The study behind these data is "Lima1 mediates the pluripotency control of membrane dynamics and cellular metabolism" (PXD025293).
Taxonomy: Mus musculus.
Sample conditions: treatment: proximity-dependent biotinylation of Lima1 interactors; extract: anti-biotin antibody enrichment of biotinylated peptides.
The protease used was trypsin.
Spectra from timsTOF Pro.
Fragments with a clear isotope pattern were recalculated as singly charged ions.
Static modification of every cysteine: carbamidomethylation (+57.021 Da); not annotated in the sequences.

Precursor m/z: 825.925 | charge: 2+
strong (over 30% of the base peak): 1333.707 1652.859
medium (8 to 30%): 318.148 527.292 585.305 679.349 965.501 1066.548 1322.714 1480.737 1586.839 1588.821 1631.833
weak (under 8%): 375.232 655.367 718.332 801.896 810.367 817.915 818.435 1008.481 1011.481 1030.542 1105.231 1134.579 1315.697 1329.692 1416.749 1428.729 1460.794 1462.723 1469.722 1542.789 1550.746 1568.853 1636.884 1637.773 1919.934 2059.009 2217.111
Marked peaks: {"1333.71": "y12", "1480.74": "y13", "318.15": "b3", "1066.55": "y9", "965.50": "y8", "585.31": "b6", "818.44": "y7", "1462.72": "y13-H2O", "1416.75": "y13-CH4SO", "1315.70": "y12-H2O", "375.23": "y3"}
Proposed sequence: GLM[+15.9949]PGLTFSNELISR
Est. probability: 0.90
Mods: oxidation on M3
Elemental formula: C72H119N19O23S
Theoretical neutral mass: 1649.8447 Da
Backbone bonds with an ion: 6 of 14
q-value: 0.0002
Precursor neutral mass: 1649.835 Da